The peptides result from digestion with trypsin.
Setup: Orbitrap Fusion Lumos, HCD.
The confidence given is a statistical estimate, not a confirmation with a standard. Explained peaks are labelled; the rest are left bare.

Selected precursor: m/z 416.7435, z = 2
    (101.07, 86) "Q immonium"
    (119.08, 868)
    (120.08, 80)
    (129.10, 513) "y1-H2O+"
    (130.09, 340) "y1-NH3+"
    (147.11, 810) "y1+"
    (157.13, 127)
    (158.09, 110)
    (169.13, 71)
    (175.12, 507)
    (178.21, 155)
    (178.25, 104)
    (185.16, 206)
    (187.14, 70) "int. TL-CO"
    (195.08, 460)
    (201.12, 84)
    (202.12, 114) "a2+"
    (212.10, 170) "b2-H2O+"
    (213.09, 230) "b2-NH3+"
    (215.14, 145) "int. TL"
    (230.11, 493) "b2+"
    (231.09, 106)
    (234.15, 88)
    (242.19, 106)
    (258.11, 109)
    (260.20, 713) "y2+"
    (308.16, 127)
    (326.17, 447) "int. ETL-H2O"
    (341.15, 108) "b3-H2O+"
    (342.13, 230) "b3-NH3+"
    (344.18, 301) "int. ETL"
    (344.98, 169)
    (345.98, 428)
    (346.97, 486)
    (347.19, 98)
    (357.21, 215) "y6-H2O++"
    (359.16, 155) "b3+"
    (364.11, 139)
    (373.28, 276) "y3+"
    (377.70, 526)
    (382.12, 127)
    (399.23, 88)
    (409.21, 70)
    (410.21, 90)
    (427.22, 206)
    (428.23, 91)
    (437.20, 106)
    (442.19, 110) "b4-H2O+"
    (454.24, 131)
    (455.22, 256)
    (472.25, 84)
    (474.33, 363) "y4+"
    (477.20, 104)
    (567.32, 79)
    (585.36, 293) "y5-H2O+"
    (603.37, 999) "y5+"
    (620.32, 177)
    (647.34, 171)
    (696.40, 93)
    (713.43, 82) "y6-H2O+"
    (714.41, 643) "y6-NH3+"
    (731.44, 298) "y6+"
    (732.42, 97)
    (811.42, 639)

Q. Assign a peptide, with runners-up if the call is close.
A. TQETLLK
How sure: 99%

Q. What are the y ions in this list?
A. y1, y2, y3, y4, y5 and y6.

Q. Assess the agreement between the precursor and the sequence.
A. A theoretical m/z of 416.7424 puts the error at +2.7 ppm.

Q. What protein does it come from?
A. Uncharacterized protein (I4F81_002672, A0ACC3BQT0, Pyropia yezoensis), residues 415 to 421.

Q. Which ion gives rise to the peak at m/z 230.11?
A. Ion b2+ is the peak at m/z 230.11: the first 2 residues (TQ), charge 1+.